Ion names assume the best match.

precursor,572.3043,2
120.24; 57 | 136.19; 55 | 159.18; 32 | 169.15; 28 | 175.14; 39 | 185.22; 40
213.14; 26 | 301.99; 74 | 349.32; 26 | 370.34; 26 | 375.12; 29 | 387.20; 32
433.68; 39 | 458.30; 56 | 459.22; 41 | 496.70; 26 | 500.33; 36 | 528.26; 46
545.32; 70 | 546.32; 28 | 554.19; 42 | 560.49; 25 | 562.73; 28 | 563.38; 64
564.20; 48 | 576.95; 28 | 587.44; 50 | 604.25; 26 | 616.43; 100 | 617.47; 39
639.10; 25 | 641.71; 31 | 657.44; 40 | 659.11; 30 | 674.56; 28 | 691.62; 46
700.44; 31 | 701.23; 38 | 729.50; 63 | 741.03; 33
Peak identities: [(175.14, "y1 +R"), (375.12, "y3 +AE"), (545.32, "y5 +GL"), (616.43, "y6 +A"), (729.50, "y7 +L"), (301.99, "b3 +ADD"), (528.26, "b5 +LL"), (169.15, "b2-H2O"), (159.18, "a2"), (563.38, "p-H2O^2"), (546.32, "y5 iso1"), (617.47, "y6 iso1")]
Possible identities:
#1 ADDLLAGLAER (prob. 99%)
Formula: C48H82N14O18
Mass error: +0.8 ppm
Share of listed intensity explained: 38%
Backbone bonds with an ion: 6 of 10
Precursor neutral mass: 1142.594 Da
Order not fixed by the main ion series: A1-D3, G7-L8, A9-E10

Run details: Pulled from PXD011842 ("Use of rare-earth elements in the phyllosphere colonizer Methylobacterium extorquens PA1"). In terms of species, the sample is from Methylorubrum extorquens PA1. The sample: strain: PA1; material: bacterial cells; setting: in planta (Arabidopsis thaliana phyllosphere). Peptides were generated by digestion with trypsin. Recorded with HCD fragmentation (instrument: Orbitrap Fusion). Expect fragment mass errors of up to 0.5 m/z.